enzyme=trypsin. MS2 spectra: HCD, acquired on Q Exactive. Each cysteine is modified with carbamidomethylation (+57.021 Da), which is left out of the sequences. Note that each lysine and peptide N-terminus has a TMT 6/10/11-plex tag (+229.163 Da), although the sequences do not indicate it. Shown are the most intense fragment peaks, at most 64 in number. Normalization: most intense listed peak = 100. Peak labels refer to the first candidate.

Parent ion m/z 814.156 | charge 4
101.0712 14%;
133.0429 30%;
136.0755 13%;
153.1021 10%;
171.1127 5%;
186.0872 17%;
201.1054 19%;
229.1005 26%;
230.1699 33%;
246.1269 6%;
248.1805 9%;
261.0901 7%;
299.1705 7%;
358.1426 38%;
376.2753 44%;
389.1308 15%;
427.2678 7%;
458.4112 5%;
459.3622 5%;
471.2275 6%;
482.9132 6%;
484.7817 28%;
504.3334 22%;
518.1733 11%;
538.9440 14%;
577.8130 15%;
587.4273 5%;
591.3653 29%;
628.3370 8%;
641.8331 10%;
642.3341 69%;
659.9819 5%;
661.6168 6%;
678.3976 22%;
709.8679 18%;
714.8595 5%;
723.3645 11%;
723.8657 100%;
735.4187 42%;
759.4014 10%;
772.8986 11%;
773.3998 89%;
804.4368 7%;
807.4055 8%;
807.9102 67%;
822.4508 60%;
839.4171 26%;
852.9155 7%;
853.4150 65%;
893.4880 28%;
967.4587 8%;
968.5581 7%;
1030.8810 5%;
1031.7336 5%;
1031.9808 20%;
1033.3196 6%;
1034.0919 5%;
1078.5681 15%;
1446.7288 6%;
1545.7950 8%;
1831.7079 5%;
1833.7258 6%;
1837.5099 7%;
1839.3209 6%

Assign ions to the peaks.
imm(Q) (101.0712) | imm(C(cam)) (133.0429) | imm(Y) (136.0755) | internal-LG (171.1127) | internal-GQ (186.0872) | internal-PM-CO (201.1054) | internal-PM (229.1005) | intact tag (230.1699) | internal-ME (261.0901) | internal-LGQ (299.1705) | internal-PME (358.1426) | y1 (376.2753) | internal-CPM (389.1308) | b3^2 (427.2678) | internal-PMEL (471.2275) | b8^3 (482.9132) | b4^2 (484.7817) | y2 (504.3334) | internal-CPME (518.1733) | b6^2 (577.8130) | b1 (587.4273) | y3 (591.3653) | b7^2 (642.3341) | y4 (678.3976) | b8-H2O^2 (714.8595) | b8^2 (723.8657) | y5 (735.4187) | b9^2 (773.3998) | y6-H2O (804.4368) | y6 (822.4508) | b10^2 (853.4150) | y7 (893.4880) | b12^2 (967.4587) | b4 (968.5581) | b13^2 (1031.9808) | y9 (1078.5681) | b8 (1446.7288) | b9 (1545.7950)

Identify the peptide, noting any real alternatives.
- KHEDGEEYVCPMELGQASGSSQK - 99%

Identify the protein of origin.
Liprin-beta-1 (Ppfibp1, Q8C8U0), residues 876 to 898.

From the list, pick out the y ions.
y1, y2, y3, y4, y5, y6, y7 and y9.

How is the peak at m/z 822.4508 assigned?
m/z 822.4508, ion y6, the last 6 residues (SGSSQK), charge 1+.